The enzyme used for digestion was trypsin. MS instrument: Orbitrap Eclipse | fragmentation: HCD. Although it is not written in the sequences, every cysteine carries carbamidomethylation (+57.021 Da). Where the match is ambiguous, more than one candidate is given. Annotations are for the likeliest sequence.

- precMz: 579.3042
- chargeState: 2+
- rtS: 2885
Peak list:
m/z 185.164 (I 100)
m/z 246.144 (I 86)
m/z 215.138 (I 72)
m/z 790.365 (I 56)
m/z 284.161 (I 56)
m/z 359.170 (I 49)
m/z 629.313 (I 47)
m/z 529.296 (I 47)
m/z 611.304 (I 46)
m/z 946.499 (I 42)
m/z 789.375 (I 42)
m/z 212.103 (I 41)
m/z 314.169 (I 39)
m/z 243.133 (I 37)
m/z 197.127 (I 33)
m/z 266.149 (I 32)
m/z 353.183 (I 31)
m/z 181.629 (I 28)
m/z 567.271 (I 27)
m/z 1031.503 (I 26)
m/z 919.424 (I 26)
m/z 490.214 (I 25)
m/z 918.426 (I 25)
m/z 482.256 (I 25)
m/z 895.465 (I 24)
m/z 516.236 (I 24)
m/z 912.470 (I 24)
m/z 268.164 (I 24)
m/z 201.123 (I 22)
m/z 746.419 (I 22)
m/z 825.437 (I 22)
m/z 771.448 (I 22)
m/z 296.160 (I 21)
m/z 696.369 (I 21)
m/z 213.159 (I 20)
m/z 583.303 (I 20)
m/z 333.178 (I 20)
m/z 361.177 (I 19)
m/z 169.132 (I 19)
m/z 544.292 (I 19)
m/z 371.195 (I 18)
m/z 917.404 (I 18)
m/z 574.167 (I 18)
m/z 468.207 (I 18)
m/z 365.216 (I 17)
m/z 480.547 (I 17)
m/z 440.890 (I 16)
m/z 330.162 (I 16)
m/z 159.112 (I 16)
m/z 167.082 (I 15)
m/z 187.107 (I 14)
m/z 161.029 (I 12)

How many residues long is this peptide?
Number of residues: 11.

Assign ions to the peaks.
246.144 → y2 +VQ
333.178 → y3 +S
529.296 → y5 +PV
243.133 → b2 +EL
314.169 → b3 +A
629.313 → b6 +LDS
825.437 → b8 +PV
912.470 → b9 +S
296.160 → b3-H2O
611.304 → b6-H2O
215.138 → a2
266.149 → SPV-H2O internal
284.161 → SPV internal
371.195 → SPVS internal

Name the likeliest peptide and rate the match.
ELALDSPVSVQ
Confidence in the match: 99%

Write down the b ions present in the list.
b2, b3, b6, b8 and b9.

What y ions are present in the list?
y2, y3 and y5.

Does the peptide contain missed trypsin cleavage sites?
No, none.

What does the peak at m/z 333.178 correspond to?
The m/z 333.178 peak is y3, meaning the last 3 residues (SVQ), charge 1+.